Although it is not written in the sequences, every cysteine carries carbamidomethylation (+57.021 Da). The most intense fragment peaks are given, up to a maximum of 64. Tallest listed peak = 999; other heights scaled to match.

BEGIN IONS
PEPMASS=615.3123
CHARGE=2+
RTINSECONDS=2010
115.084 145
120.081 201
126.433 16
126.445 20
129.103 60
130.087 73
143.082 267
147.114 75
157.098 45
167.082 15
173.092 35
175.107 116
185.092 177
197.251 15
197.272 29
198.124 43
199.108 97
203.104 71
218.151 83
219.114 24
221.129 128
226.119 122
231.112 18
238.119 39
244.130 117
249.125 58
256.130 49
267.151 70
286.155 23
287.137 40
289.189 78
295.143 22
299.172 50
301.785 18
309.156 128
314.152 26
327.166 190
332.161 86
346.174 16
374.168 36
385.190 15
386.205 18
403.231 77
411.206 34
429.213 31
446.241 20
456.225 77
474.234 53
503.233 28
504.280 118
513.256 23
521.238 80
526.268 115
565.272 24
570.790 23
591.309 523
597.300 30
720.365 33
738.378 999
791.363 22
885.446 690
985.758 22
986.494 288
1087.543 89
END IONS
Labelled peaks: 147.114 -> y1, 218.151 -> y2, 289.189 -> y3, 403.231 -> y4, 504.280 -> y5, 591.309 -> y6, 738.378 -> y7, 885.446 -> y8, 986.494 -> y9, 1087.543 -> y10, 143.082 -> b2, 244.130 -> b3, 129.103 -> y1-H2O, 130.087 -> y1-NH3, 386.205 -> y4-NH3, 720.365 -> y7-H2O, 570.790 -> y11-H2O(2+), 226.119 -> b3-H2O, 327.166 -> b4-H2O, 474.234 -> b5-H2O, 173.092 -> int. AT, 175.107 -> int. TT-CO, 185.092 -> int. TT-H2O, 203.104 -> int. TT, 221.129 -> int. TF-CO, 231.112 -> int. TF-H2O, 249.125 -> int. TF, 267.151 -> int. FF-CO, 287.137 -> int. TNA, 295.143 -> int. FF, 374.168 -> int. STNA, 120.081 -> imm(F)
Leading candidate: AATTFFSTNAAK, probability 99%
Modifications: none; Monoisotopic mass: 1228.6088 Da; Mass error: +1.0 ppm; Bond coverage: 10 of 11; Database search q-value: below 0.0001; From protein: Uncharacterized protein (SMACR_01216, A0A8S8ZIA7); Position in protein: 294-305; Protein's organism: Sordaria macrospora

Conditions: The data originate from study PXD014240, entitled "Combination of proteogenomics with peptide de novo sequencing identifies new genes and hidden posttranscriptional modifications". Species of origin: Sordaria macrospora. Conditions of this sample: strain: R19027 (wild type); genotype: wild type; genome: PRJNA391581; material: mycelium; time: 7 days; medium: BMM liquid medium; method: trypsin digestion, pH 8. The proteins underwent trypsin digestion.